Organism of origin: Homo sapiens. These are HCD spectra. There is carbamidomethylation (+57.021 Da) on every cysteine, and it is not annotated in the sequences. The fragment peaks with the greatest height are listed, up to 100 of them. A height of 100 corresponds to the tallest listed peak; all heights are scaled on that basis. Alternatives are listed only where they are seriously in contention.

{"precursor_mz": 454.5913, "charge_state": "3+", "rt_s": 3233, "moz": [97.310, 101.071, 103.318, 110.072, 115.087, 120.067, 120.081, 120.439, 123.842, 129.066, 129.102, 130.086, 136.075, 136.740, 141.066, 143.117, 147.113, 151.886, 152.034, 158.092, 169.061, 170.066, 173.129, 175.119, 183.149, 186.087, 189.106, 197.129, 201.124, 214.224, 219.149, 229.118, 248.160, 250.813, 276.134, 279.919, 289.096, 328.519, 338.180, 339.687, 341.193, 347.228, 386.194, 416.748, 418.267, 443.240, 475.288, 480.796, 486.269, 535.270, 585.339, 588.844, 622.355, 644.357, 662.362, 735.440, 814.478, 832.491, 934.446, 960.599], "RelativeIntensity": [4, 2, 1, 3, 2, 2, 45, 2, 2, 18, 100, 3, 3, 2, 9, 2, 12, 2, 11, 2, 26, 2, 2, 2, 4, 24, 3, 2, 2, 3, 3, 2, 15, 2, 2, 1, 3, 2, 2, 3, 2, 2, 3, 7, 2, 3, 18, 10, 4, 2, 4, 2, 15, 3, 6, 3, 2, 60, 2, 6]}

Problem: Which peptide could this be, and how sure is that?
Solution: QCIKPLFGAVTK, probability 0.99

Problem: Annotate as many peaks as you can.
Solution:
- 129.102: y1-H2O+
- 832.491: y8+
- 120.081: imm(F)
- 475.288: y5+
- 129.066: int GA
- 622.355: y6+
- 248.160: y2+
- 147.113: y1+
- 480.796: y9++
- 416.748: y8++
- 585.339: int PLFGAV
- 486.269: int PLFGA
- 735.440: y7+
- 130.086: y1-NH3+
- 289.096: b2+
- 276.134: int FGA
- 814.478: y8-H2O+
- 201.124: y4-NH3++
- 418.267: y4+
- 347.228: y3+
- 101.071: a1+

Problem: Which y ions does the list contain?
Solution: y1, y2, y3, y4, y5, y6, y7, y8 and y9.

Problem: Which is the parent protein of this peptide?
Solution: Fibrillin-1 (FBN1, P35555), residues 669 to 680.